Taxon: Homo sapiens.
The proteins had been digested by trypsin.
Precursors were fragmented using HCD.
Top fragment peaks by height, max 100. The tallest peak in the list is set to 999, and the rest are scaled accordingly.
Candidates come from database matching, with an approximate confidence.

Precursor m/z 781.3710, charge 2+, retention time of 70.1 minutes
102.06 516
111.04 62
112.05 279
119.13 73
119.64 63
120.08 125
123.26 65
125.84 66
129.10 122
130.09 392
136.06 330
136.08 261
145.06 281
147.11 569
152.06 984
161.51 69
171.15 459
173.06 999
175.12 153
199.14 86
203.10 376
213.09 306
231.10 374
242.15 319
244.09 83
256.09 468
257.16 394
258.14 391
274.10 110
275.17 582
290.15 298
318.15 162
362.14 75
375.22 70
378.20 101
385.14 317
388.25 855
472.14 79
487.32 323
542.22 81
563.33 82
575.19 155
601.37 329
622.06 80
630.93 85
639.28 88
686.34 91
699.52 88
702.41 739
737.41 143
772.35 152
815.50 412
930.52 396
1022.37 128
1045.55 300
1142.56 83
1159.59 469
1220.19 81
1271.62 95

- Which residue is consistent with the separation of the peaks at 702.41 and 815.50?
  The interval measures 113.09 and matches leucine or isoleucine (L/I), residue mass 113.08.

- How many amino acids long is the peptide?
  Length: 13 residues.

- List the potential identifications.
  (+43.01)-ETENDDLTNVIQK (prob. 99%)

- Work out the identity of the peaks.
  y1: 147.11
y2: 275.17
y3: 388.25
y4: 487.32
y5: 601.37
y6: 702.41
y7: 815.50
y8: 930.52
y9: 1045.55
y10: 1159.59
b1: 173.06
b2: 274.10
y1-H2O: 129.10
y1-NH3: 130.09
y2-H2O: 257.16
y2-NH3: 258.14
y10-NH3: 1142.56
y11-NH3: 1271.62
y12-H2O²⁺: 686.34
b2-H2O: 256.09
b3-H2O: 385.14
a1: 145.06
internal TE-CO: 203.10
internal TE-H2O: 213.09
internal TE: 231.10
internal IQ: 242.15
internal EN: 244.09
Imm-E: 102.06

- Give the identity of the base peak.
  The ion observed at m/z 173.06 is b1. It represents the first residue (E), charge 1+.

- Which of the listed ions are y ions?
  y1, y2, y3, y4, y5, y6, y7, y8, y9 and y10.

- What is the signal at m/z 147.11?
  For m/z 147.11, the assignment is y1: the last residue (K), charge 1+.

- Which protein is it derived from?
  Importin-7 (IPO7, O95373), residues 552 to 564.